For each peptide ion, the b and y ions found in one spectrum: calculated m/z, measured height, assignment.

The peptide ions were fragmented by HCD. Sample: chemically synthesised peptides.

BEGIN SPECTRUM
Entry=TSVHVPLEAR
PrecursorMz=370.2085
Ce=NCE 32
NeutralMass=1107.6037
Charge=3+
175.119 : 310 <y1>,
189.087 : 50 <b2>,
213.111 : 20 <b4(2+)>,
246.156 : 280 <y2>,
293.171 : 150 <y5(2+)>,
375.199 : 350 <y3>,
411.235 : 60 <y7(2+)>,
425.214 : 200 <b4>,
488.283 : 280 <y4>,
524.283 : 80 <b5>,
585.336 : 999 <y5>,
684.404 : 180 <y6>,
821.463 : 40 <y7>
END SPECTRUM

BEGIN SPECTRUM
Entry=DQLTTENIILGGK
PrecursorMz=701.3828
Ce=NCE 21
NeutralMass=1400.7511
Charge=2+
147.113 : 20 <y1>,
204.134 : 50 <y2>,
244.093 : 999 <b2>,
261.156 : 310 <y3>,
357.177 : 430 <b3>,
374.240 : 210 <y4>,
458.225 : 240 <b4>,
487.324 : 120 <y5>,
559.272 : 20 <b5>,
579.840 : 140 <y11(2+)>,
600.408 : 30 <y6>,
643.869 : 20 <y12(2+)>,
688.315 : 30 <b6>,
714.451 : 130 <y7>,
802.358 : 10 <b7>,
843.493 : 170 <y8>,
915.442 : 60 <b8>,
944.541 : 420 <y9>,
1028.526 : 60 <b9>,
1045.589 : 699 <y10>,
1141.610 : 70 <b10>,
1158.673 : 410 <y11>,
1198.631 : 10 <b11>
END SPECTRUM

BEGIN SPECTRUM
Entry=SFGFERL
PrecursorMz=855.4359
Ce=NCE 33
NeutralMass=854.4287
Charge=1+
235.108 : 380 <b2>,
288.203 : 879 <y2>,
292.129 : 999 <b3>,
417.246 : 160 <y3>,
439.198 : 320 <b4>,
568.240 : 190 <b5>,
621.336 : 190 <y5>,
724.341 : 859 <b6>,
768.404 : 110 <y6>
END SPECTRUM

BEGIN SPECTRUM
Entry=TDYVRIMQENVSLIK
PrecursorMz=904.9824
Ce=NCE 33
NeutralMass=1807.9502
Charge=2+
147.113 : 925 <y1>,
217.082 : 222 <b2>,
260.197 : 999 <y2>,
373.281 : 259 <y3>,
380.145 : 222 <b3>,
460.313 : 555 <y4>,
479.214 : 74 <b4>,
504.253 : 74 <b8(2+)>,
559.381 : 37 <y5>,
568.774 : 259 <b9(2+)>,
625.795 : 518 <b10(2+)>,
635.315 : 222 <b5>,
673.424 : 74 <y6>,
675.330 : 481 <b11(2+)>,
718.846 : 259 <b12(2+)>,
748.399 : 185 <b6>,
796.945 : 629 <y13(2+)>,
879.439 : 444 <b7>,
1007.498 : 444 <b8>,
1061.566 : 111 <y9>,
1136.541 : 555 <b9>,
1250.583 : 629 <b10>,
1349.652 : 222 <b11>,
1436.684 : 444 <b12>,
1549.768 : 555 <b13>,
1662.852 : 185 <b14>
END SPECTRUM

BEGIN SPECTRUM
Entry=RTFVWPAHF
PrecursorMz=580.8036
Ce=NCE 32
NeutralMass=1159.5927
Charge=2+
166.086 : 40 <y1>,
303.145 : 450 <y2>,
345.690 : 40 <b5(2+)>,
374.182 : 30 <y3>,
394.216 : 40 <b6(2+)>,
405.224 : 20 <b3>,
471.235 : 130 <y4>,
498.264 : 150 <b8(2+)>,
504.293 : 130 <b4>,
657.314 : 40 <y5>,
690.372 : 350 <b5>,
787.425 : 40 <b6>,
858.462 : 999 <b7>,
995.521 : 10 <b8>
END SPECTRUM

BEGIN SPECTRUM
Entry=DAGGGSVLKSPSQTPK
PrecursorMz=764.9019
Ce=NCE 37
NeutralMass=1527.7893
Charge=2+
147.113 : 180 <y1>,
187.071 : 200 <b2>,
244.093 : 100 <b3>,
244.166 : 999 <y2>,
301.114 : 90 <b4>,
345.213 : 180 <y3>,
358.136 : 110 <b5>,
436.745 : 40 <y8(2+)>,
445.168 : 190 <b6>,
473.272 : 30 <y4>,
542.822 : 10 <y10(2+)>,
544.236 : 130 <b7>,
560.304 : 50 <y5>,
586.338 : 20 <y11(2+)>,
614.848 : 20 <y12(2+)>,
643.359 : 40 <y13(2+)>,
657.357 : 470 <y6>,
671.870 : 90 <y14(2+)>,
707.388 : 50 <y15(2+)>,
744.389 : 509 <y7>,
785.415 : 20 <b9>,
872.484 : 470 <y8>,
969.500 : 20 <b11>,
985.568 : 300 <y9>,
1056.532 : 20 <b12>,
1084.636 : 80 <y10>,
1171.668 : 40 <y11>,
1184.591 : 20 <b13>,
1228.690 : 30 <y12>,
1285.638 : 40 <b14>,
1342.733 : 30 <y14>
END SPECTRUM

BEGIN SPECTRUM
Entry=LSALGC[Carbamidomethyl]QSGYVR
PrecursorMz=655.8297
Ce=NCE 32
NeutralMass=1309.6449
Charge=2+
175.119 : 120 <y1>,
201.123 : 120 <b2>,
272.160 : 210 <b3>,
274.187 : 50 <y2>,
385.245 : 30 <b4>,
435.200 : 60 <y7(2+)>,
437.251 : 30 <y3>,
463.711 : 20 <y8(2+)>,
494.272 : 110 <y4>,
520.253 : 70 <y9(2+)>,
555.772 : 20 <y10(2+)>,
581.304 : 210 <y5>,
599.288 : 10 <y11(2+)>,
709.363 : 200 <y6>,
869.393 : 220 <y7>,
926.415 : 999 <y8>,
1039.499 : 220 <y9>,
1110.536 : 130 <y10>,
1197.568 : 70 <y11>
END SPECTRUM